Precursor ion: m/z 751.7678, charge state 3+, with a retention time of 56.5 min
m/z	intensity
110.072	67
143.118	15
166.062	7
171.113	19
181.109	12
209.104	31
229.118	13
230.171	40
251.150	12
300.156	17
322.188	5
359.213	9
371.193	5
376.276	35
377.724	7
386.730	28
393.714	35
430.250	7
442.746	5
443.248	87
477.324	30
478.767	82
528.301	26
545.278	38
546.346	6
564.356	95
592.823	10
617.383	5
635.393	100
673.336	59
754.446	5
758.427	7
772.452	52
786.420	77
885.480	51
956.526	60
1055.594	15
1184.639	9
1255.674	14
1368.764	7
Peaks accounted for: 376.276 (y1 +K[TMT6plex]), 477.324 (y2 +T), 564.356 (y3 +S), 635.393 (y4 +A), 772.452 (y5 +H), 386.730 (y5++), 359.213 (b1 +[TMT6plex]-E), 430.250 (b2 +A), 545.278 (b3 +D), 673.336 (b4 +Q), 786.420 (b5 +L), 885.480 (b6 +V), 956.526 (b7 +A), 1055.594 (b8 +V), 1184.639 (b9 +E), 1255.674 (b10 +A), 1368.764 (b11 +L), 546.346 (y3-H2O), 617.383 (y4-H2O), 754.446 (y5-H2O), 377.724 (y5-H2O++), 758.427 (a5), 143.118 (int VA-CO), 171.113 (int VA), 181.109 (int HA-CO), 209.104 (int HA), 229.118 (int VE), 251.150 (int IH), 300.156 (int AVE), 322.188 (int IHA), 371.193 (int AVEA), 110.072 (imm H), 230.171 (tag ion)
Possible sequences:
* [TMT6plex]-EADQLVAVEALIHASTK[TMT6plex]	0.99
Chemical formula: C94[13C]8H171N23[15N]2O31
Share of listed intensity explained: 79%
Backbone bonds with an ion: 16 of 16
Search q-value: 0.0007
From protein: Protein unc-45 homolog B (Unc45b, Q8CGY6)
Species: Mus musculus

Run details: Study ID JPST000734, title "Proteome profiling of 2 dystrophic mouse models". The specimen is from Mus musculus. Recorded for this sample: strain: C57BL/6 background; material: tibialis anterior muscle; health: mixed: healthy and Duchenne muscular dystrophy models; time: 16 weeks of age; multiplexed genotypes: wild type, mdx, mdx52 (3 mice each); fraction: IEF fraction 57. Digestion was done with trypsin. The fragmentation method was HCD, and the measurements were made on Q Exactive.